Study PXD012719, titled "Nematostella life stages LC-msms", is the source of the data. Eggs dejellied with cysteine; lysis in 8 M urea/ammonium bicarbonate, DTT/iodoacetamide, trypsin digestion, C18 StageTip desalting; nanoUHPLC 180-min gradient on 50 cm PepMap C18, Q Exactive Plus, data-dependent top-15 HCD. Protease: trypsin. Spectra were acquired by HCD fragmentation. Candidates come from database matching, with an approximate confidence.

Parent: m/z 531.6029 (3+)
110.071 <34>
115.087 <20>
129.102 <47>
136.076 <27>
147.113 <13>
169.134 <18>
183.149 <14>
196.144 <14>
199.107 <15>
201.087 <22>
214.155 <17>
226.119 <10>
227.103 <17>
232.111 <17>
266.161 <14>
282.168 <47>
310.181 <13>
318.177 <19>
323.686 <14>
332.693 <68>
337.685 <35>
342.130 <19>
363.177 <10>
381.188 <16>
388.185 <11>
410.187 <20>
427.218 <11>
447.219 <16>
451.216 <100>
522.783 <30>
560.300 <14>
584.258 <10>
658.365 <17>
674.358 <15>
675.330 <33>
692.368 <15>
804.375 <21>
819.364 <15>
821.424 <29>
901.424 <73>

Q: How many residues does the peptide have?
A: Peptide length = 14 residues.

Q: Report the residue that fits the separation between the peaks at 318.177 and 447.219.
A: A gap of 129.042 fits glutamate (E), residue mass 129.043.

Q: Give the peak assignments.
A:
147.113  y1+ +K
318.177  y3+ +GN
447.219  y4+ +E
560.300  y5+ +I
675.330  y6+ +D
804.375  y7+ +E
901.424  y8+ +P
451.216  y8++
266.161  b2+ +HK
381.188  b3+ +D
692.368  b6+ +PLT
129.102  y1-H2O+
363.177  b3-H2O+
674.358  b6-H2O+
337.685  b6-H2O++
199.107  int(TP)
227.103  int(PE)
342.130  int(PED)
427.218  int(DPLT)
584.258  int(PEDIE)
110.071  H immonium

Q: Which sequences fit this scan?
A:
  HKDPLTPEDIEGNK - 99%

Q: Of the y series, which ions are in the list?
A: y1, y3, y4, y5, y6, y7 and y8.

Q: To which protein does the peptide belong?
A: Uncharacterized protein (NEMVEDRAFT_v1g177334, A7RFX6), residues 20 to 33; the same sequence is also encoded elsewhere (other genes: 1).

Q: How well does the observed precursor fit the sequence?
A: The calculated m/z is 531.6020, so the error is +1.7 ppm.

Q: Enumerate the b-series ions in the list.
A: b2, b3 and b6.